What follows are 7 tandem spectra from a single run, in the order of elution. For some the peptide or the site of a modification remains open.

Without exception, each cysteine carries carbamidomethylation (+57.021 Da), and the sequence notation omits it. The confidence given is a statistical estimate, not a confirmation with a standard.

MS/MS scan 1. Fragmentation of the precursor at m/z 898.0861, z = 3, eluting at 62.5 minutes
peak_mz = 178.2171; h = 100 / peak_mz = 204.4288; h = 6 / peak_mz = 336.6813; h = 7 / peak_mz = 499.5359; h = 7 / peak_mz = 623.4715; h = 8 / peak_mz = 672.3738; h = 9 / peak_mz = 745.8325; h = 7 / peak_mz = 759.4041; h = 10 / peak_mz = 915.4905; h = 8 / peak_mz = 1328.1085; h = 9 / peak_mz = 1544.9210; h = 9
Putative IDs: {"LMNK(+114.04)SIEGTADDEEEGVSPDTAIR isolated at M+1": "tentative, 60%"}
Interpreted peaks: 336.6813 = y6²⁺ | 672.3738 = y6 | 759.4041 = y7 | 915.4905 = y9

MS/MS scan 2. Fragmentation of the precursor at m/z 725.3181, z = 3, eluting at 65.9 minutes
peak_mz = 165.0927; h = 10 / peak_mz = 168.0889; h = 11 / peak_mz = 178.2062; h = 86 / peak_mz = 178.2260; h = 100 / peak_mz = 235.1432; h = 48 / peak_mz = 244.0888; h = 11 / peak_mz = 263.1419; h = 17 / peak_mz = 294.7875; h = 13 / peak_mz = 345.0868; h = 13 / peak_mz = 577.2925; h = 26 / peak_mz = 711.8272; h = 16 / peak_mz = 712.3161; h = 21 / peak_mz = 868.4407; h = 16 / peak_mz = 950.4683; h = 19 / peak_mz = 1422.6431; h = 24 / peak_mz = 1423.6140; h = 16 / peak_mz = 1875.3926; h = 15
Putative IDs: {"YVNMQDPEMDMK(+114.04)SVTDR isolated at M+1": "good, 90%"}
Intensity explained: 32%; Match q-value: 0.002
Interpreted peaks: 235.1432 = a2 | 263.1419 = b2 | 577.2925 = y5 | 711.8272 = y11²⁺ | 950.4683 = y7 | 1422.6431 = y11

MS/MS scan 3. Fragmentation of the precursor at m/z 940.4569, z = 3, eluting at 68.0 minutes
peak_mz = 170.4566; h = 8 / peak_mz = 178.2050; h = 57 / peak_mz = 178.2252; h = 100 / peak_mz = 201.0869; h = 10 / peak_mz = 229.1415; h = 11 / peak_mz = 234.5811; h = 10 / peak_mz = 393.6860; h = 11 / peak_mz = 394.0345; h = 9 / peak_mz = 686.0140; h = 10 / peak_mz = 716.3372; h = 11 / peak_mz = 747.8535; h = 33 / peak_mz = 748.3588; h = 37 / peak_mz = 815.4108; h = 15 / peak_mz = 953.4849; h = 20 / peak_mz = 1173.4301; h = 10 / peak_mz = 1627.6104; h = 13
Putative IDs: {"AK(+114.04)AAEMVPDLPSPPM(+15.99)EAPAPASNPSGR isolated at M+1": "tentative, 60%"}
Interpreted peaks: 716.3372 = b6 | 747.8535 = y15²⁺ | 748.3588 = y15²⁺ M+1 | 815.4108 = b7 | 953.4849 = y10

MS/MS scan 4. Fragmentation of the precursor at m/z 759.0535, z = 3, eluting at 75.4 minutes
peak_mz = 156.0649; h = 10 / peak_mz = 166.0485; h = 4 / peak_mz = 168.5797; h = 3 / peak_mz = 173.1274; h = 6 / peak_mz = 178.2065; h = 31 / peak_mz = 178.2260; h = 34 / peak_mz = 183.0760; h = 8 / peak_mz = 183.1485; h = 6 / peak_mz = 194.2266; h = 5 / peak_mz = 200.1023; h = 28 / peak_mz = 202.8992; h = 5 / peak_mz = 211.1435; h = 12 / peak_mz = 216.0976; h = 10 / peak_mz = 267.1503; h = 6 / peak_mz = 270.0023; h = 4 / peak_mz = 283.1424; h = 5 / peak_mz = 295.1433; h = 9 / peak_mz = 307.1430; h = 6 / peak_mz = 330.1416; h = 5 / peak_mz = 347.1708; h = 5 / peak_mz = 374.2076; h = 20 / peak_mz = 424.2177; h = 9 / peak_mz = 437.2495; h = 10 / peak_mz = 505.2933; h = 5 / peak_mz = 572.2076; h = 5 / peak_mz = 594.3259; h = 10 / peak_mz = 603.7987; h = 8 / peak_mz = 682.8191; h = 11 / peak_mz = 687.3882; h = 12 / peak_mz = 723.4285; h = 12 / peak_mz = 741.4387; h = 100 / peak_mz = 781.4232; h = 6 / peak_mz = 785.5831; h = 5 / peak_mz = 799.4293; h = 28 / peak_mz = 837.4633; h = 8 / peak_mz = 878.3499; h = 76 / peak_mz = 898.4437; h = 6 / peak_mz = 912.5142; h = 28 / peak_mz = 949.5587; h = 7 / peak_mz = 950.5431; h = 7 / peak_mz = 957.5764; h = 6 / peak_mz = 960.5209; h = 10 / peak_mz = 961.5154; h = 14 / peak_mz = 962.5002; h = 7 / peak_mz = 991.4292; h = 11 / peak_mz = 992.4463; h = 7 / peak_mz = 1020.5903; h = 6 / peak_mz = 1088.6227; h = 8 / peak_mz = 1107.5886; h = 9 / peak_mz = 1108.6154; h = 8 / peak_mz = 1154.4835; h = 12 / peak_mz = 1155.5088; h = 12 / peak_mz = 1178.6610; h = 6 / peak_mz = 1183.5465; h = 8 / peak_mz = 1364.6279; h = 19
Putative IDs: {"AQFFVEDASTASALK(+114.04)AVNYK isolated at M+1": "fair, 80%", "AQFFVEDASTASALKAVNYK(+114.04) isolated at M+1": "speculative, 10%"}
The doubt is over which residue is modified.
Interpreted peaks (first sequence): 183.0760 = b2-NH3 | 200.1023 = b2 | 330.1416 = b3-NH3 | 347.1708 = b3 | 424.2177 = y3 | 594.3259 = y5 | 949.5587 = y7 | 1020.5903 = y8 | 1178.6610 = y10

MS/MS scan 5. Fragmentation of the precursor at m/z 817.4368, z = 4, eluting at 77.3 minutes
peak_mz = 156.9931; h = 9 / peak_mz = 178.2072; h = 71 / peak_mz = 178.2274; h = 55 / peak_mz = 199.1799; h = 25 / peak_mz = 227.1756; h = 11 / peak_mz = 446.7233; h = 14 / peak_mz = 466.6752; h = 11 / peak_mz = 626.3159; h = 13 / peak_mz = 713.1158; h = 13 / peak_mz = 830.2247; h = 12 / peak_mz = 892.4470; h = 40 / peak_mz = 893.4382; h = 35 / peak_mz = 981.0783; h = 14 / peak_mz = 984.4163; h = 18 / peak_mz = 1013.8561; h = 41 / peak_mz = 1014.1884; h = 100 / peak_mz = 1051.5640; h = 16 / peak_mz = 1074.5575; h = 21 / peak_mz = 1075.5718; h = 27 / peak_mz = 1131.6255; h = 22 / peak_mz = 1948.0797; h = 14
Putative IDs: {"LIGGK(+114.04)SNIRPPRPELNMCLLPTMVETSK isolated at M+1": "tentative, 60%"}
Interpreted peaks: 199.1799 = a2 | 227.1756 = b2 | 446.7233 = y8²⁺ | 892.4470 = y8 | 1013.8561 = y26³⁺ | 1014.1884 = y26³⁺ M+1 | 1051.5640 = y27³⁺ | 1074.5575 = b18²⁺

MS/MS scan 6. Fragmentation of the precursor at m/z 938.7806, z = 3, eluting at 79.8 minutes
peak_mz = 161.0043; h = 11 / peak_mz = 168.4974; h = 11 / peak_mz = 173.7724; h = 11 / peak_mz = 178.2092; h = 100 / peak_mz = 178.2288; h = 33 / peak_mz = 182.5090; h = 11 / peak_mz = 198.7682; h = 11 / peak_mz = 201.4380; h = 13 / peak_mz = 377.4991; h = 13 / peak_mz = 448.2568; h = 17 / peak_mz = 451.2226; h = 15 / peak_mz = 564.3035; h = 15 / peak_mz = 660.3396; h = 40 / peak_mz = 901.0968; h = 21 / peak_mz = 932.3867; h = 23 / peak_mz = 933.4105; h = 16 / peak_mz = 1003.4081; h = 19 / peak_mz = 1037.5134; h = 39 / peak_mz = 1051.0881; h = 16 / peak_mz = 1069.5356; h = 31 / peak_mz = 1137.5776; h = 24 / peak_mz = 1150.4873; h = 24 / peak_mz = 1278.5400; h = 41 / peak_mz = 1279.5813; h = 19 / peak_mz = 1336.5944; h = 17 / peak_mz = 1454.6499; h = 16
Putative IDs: {"RLDECEEAFQGTK(+114.04)VFVMPN(+0.98)GMLK": "fair, 70%"}
Interpreted peaks: 448.2568 = y4 | 660.3396 = y6 | 932.3867 = b7 | 1003.4081 = b8 | 1037.5134 = y9 | 1150.4873 = b9 | 1278.5400 = b10

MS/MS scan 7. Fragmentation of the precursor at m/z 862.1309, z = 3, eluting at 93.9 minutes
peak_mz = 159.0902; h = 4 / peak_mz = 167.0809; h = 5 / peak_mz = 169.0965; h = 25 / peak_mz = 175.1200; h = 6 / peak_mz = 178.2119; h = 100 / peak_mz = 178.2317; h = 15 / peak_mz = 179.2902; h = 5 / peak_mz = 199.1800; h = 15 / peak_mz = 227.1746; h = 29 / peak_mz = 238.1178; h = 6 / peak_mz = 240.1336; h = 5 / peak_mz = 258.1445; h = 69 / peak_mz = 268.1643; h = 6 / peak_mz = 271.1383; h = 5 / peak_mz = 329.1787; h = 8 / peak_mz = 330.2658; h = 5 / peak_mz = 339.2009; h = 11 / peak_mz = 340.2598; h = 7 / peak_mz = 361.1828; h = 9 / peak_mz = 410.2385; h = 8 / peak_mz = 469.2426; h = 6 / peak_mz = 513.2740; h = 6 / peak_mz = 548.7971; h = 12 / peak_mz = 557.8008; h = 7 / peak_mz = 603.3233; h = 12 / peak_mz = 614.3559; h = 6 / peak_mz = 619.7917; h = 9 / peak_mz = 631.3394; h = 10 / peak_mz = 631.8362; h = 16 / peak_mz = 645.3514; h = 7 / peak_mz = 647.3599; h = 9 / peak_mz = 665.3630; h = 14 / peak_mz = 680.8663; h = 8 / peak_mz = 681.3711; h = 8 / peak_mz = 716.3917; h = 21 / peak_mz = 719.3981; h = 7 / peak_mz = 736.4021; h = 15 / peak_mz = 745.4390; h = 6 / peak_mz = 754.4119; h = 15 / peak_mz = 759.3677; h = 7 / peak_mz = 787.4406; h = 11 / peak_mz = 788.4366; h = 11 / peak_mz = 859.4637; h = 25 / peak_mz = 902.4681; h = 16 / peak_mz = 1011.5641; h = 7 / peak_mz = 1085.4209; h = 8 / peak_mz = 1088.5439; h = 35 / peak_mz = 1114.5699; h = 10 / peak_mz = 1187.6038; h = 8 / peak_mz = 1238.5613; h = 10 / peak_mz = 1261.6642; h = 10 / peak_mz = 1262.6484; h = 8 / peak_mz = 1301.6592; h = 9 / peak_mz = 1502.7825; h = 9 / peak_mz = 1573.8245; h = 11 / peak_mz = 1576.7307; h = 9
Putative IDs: {"VK(+114.04)AFLADPSAFVAAAPVAAATTAAPAA": "good, 90%"}
Intensity explained: 36%; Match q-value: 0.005
Interpreted peaks: 240.1336 = y3-H2O | 258.1445 = y3 | 268.1643 = internal-APV | 329.1787 = y4 | 339.2009 = internal-AAPV | 410.2385 = internal-PVAAA | 513.2740 = b9-H2O²⁺ | 548.7971 = b10-H2O²⁺ | 557.8008 = b10²⁺ | 631.3394 = b11²⁺ | 631.8362 = b11²⁺ M+1 | 680.8663 = b12²⁺ | 681.3711 = b12²⁺ M+1 | 716.3917 = b13²⁺ | 859.4637 = b7 | 1011.5641 = y12 | 1114.5699 = b10 | 1261.6642 = b11 | 1502.7825 = b14 | 1573.8245 = b15

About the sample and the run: This sample is of Homo sapiens origin. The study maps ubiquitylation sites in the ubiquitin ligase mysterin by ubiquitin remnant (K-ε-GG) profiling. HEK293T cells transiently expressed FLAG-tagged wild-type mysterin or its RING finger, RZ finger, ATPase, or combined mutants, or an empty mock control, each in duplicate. Conditions of this sample: strain: HEK293T; material: cells; genotype: mysterin ATPase mutant (K2426A/K2775A) overexpression; extract: K-ε-GG ubiquitin remnant peptide enrichment. The sample was digested using trypsin. The mass spectrometer used was Orbitrap Fusion Lumos, with HCD as the fragmentation method.